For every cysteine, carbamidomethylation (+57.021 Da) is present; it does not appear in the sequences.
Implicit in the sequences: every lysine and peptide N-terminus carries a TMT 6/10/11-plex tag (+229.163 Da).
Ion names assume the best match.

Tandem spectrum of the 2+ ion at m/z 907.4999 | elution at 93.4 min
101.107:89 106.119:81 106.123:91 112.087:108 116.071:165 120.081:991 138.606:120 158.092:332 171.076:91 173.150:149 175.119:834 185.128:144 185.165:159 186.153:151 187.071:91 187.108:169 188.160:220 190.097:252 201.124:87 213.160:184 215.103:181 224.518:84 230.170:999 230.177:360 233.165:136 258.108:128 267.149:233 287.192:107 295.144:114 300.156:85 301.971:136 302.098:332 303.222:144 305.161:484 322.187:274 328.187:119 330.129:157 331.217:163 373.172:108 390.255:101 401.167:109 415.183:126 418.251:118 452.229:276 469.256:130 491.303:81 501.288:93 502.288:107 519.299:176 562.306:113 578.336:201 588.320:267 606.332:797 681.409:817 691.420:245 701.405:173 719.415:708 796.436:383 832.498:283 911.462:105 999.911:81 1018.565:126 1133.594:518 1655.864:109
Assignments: 175.119 y1; 322.187 y2; 469.256 y3; 681.409 y5; 796.436 y6; 911.462 y7; 331.217 b1; 418.251 b2; 519.299 b3; 606.332 b4; 719.415 b5; 832.498 b6; 1018.565 b8; 1133.594 b9; 158.092 y1-NH3; 305.161 y2-NH3; 452.229 y3-NH3; 501.288 b3-H2O; 588.320 b4-H2O; 701.405 b5-H2O; 303.222 a1; 390.255 a2; 491.303 a3; 578.336 a4; 691.420 a5; 185.128 IA internal; 185.165 VL-CO internal; 187.071 AD internal; 187.108 DV-CO internal; 201.124 SI internal; 213.160 VL internal; 215.103 DV internal; 267.149 FF-CO internal; 295.144 FF internal; 300.156 IAD internal; 302.098 ADD internal; 328.187 DVL internal; 330.129 DDV internal; 401.167 ADDV internal; 415.183 IADD internal; 112.087 imm R-NH3; 120.081 imm F; 230.170 tag ion
Matches:
1. TSTSIIADDVLFFR, 99%
Chemical formula: C80[13C]4H133N18[15N]O25 | Bond coverage: 12 of 13 | Source protein: Single-stranded DNA-binding protein, mitochondrial (mtSSB, P54622) | Location: 129-142 | Measured neutral mass: 1812.985 Da | Stretches of unproven order: V10-L11

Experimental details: In terms of species, the sample is from Drosophila melanogaster. Sample details: material: whole embryos; time: 3-5 h after egg laying (post-MZT); extract: iPOND streptavidin pull-down of EdU-labelled nascent chromatin; multiplexed conditions: EdU pulse and thymidine chase replicates. The digest was prepared with trypsin. These are HCD spectra.